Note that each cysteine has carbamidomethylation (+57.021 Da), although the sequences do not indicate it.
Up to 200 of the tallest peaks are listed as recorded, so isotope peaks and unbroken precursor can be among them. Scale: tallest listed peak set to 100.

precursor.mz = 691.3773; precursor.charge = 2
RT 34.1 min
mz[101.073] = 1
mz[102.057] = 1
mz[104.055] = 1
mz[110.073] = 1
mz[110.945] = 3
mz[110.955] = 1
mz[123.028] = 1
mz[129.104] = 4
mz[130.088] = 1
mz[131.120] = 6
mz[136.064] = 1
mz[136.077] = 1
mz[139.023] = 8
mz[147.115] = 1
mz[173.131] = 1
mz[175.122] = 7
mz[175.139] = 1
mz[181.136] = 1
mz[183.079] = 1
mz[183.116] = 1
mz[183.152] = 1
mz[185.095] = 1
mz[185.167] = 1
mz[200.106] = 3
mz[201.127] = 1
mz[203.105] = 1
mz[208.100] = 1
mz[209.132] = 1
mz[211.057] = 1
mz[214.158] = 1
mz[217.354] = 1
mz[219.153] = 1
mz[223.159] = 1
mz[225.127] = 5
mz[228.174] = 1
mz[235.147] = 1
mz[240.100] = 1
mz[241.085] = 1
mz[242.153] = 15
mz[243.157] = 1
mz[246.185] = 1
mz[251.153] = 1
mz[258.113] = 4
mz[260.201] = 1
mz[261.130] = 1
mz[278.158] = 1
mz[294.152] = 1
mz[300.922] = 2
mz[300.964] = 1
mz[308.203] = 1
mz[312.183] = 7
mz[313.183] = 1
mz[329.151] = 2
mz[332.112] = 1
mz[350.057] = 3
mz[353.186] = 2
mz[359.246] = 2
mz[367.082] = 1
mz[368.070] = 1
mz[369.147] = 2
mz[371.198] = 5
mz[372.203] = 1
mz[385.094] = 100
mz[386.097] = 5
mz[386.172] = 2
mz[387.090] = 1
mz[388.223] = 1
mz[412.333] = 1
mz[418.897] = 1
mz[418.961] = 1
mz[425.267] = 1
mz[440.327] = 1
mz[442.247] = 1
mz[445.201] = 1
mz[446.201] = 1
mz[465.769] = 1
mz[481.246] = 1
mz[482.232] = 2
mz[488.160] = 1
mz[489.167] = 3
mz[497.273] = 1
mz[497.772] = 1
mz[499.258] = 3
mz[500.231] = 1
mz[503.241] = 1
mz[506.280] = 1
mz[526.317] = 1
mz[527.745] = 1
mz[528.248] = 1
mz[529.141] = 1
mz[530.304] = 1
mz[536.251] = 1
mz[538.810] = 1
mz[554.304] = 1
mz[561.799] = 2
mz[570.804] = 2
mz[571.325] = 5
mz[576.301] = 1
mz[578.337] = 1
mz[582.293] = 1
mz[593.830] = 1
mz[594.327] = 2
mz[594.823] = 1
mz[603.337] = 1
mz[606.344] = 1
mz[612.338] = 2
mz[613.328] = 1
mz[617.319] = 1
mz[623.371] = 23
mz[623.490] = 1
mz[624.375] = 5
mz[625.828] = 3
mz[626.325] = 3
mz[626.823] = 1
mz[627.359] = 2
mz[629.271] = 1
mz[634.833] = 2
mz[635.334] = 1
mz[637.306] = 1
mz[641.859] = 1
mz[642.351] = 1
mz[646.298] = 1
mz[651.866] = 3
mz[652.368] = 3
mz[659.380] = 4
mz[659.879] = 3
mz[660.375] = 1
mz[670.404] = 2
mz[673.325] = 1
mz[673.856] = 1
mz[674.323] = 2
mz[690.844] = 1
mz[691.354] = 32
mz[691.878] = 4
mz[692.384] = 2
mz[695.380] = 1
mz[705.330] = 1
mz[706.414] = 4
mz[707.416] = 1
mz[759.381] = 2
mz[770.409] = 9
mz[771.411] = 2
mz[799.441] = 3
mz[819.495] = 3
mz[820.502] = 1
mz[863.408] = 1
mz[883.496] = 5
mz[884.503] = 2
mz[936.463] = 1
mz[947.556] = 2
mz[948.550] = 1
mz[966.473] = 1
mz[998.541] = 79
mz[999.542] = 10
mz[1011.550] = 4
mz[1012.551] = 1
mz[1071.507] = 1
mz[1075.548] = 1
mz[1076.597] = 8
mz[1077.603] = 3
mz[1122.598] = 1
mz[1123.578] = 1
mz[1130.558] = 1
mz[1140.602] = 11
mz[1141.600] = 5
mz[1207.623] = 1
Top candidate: IQEQLM(ox)PTIHR
Assignment confidence: 99%
PTMs: oxidation on M6
Formula: C59H100N18O18S
Theoretical neutral mass: 1380.7184 Da
Mass error: +15.7 ppm
Matched intensity: 34%
Bonds covered: 10 of 10
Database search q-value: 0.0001
Precursor neutral mass: 1380.740 Da
Order not shown by the fragments: none
Marked peaks:
101.073 imm. Q
102.057 imm. E
104.055 imm. M
110.073 imm. H
175.122 y1
214.158 a2
225.127 b2-17
242.153 b2
243.157 b2 13C
312.183 y2
313.183 y2 13C
353.186 b3-18
371.198 b3
372.203 b3 13C
386.172 int(QEQ)
425.267 y3
442.247 y7^2
481.246 b4-18
482.232 b4-17
497.273 y8-18^2
497.772 y8-18^2 13C
499.258 b4
506.280 y8^2
526.317 y4
561.799 y9-18^2
570.804 y9^2
594.327 b5-18
606.344 y5-17
612.338 b5
623.371 y5
624.375 y5 13C
625.828 y10-18^2
626.325 y10-18^2 13C
626.823 y10-18^2 13C2
634.833 y10^2
635.334 y10^2 13C
659.380 precursor-64^2
659.879 precursor-64^2 13C
660.375 precursor-64^2 13C2
695.380 b6-64
706.414 y6-64
707.416 y6-64 13C
759.381 b6
770.409 y6
771.411 y6 13C
819.495 y7-64
820.502 y7-64 13C
883.496 y7
884.503 y7 13C
947.556 y8-64
1011.550 y8
1012.551 y8 13C
1076.597 y9-64
1077.603 y9-64 13C
1122.598 y9-18
1123.578 y9-17
1140.602 y9
1141.600 y9 13C
1207.623 b10

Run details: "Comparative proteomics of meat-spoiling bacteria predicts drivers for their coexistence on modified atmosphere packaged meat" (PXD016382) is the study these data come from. Five meat-spoiling bacteria (Brochothrix thermosphacta and four lactic acid bacteria of the genera Carnobacterium and Leuconostoc) were grown in a meat simulation medium under constant aeration with air, 100% N2, 30% CO2/70% O2 or 30% CO2/70% N2. The study asks how oxygen and carbon dioxide reshape each species' proteome, using label-free quantitative proteomics of exponential-phase cells from triplicate cultures. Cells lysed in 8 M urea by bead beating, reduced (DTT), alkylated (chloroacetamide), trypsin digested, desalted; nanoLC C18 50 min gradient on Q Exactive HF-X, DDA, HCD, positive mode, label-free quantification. Recorded for this sample: material: bacterial cells; medium: meat simulation medium; time: exponential growth phase. Protease for the digest: trypsin. The instrument was Q Exactive HF-X, and the fragmentation method was HCD.